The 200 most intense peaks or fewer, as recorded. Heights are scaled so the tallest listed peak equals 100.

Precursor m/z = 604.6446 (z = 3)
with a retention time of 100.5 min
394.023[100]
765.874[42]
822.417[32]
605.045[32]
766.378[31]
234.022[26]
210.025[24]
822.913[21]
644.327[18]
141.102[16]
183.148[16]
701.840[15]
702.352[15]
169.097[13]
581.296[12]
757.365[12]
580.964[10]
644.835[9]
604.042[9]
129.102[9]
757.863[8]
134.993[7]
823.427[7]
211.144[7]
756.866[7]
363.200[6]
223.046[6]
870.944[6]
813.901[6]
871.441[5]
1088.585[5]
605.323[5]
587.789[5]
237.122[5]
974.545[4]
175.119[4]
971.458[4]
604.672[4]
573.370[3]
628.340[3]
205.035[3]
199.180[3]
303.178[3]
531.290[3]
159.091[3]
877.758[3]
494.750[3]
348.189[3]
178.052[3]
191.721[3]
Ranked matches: {"APIQDIWYHEDRIR": "very high"}
Bonds covered: 8 of 13
Explained peaks: 141.102 -> a2+, 159.091 -> Imm-W, 169.097 -> b2+, 175.119 -> y1+, 183.148 -> internal PI-CO, 211.144 -> internal PI, 494.750 -> y7++, 580.964 -> y13+++, 581.296 -> y13+++ iso1, 587.789 -> y8++, 644.327 -> y9++, 701.840 -> y10++, 756.866 -> y11-H2O++, 757.365 -> y11-NH3++, 757.863 -> y11-NH3++ iso1, 765.874 -> y11++, 766.378 -> y11++ iso1, 813.901 -> y12-NH3++, 822.417 -> y12++, 822.913 -> y12++ iso1, 870.944 -> y13++, 871.441 -> y13++ iso1, 971.458 -> y7-NH3+

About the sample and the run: The study's record names Homo sapiens and Mus musculus. Digestion was done with trypsin. Spectra were acquired on Q Exactive.